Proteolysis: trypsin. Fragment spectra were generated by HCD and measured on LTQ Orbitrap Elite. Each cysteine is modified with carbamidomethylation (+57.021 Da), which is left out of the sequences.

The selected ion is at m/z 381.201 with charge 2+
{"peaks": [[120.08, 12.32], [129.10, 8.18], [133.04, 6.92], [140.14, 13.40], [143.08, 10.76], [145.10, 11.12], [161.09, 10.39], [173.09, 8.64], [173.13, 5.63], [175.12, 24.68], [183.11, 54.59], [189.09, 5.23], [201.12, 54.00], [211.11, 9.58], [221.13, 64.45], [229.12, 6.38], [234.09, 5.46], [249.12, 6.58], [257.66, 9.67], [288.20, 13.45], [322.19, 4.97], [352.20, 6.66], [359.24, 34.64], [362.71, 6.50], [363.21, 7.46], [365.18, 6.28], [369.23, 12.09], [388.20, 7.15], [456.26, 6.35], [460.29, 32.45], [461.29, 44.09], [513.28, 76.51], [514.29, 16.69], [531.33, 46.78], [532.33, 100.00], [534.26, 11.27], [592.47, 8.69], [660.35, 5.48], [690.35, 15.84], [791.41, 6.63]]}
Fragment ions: 120.08 -> immonium F, 175.12 -> y1, 221.13 -> a2, 249.12 -> b2, 352.20 -> y3-NH3, 369.23 -> y3, 456.26 -> y4, 513.28 -> y5, 660.35 -> y6
Match: TFGSPPR (secure, 99%)
Formula: C34H52N10O10 | Calculated mass: 760.3868 Da | Explained intensity: 27% | Cleavages seen: 5 of 6 | Precursor neutral mass: 760.387 Da